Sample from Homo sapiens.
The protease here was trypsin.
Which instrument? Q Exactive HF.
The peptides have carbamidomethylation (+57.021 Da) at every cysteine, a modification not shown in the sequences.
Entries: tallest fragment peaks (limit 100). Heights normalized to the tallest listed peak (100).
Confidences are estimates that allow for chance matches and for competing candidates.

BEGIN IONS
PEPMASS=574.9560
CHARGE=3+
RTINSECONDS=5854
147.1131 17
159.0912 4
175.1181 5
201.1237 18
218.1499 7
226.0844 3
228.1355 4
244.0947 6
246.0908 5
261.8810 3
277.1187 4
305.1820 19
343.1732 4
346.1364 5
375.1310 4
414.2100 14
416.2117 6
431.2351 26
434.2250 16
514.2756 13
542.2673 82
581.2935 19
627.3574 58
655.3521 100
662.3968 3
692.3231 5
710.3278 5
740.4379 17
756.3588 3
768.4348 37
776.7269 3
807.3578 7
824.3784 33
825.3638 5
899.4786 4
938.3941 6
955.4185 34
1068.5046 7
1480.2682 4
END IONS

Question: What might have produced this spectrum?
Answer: RGEAQLLMNEFESAK (almost certain)

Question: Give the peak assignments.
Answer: b6 (655.3521); b5 (542.2673); a6 (627.3574); b7 (768.4348); y8 (955.4185); y7 (824.3784); y5 (581.2935); y3 (305.1820); y2-NH3 (201.1237); a7 (740.4379); y1 (147.1131); y4 (434.2250); b4 (414.2100); a5 (514.2756); y9 (1068.5046); y7-NH3 (807.3578); y2 (218.1499); y8-NH3 (938.3941); y4-H2O (416.2117); internal NE (244.0947); y6-H2O (692.3231); internal MN (246.0908); internal EF (277.1187); internal MNE (375.1310); b3 (343.1732); b8 (899.4786); internal NE-H2O (226.0844)

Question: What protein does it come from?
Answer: Peptidyl-prolyl cis-trans isomerase FKBP5 (FKBP5, Q13451), residues 357 to 371.

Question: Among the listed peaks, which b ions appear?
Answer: b3, b4, b5, b6, b7 and b8.

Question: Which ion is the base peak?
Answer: m/z: 655.3521 | Ion: b6 | Description: the first 6 residues (RGEAQL), charge 1+

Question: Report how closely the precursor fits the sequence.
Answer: Calc. m/z 574.9542, error +3.2 ppm.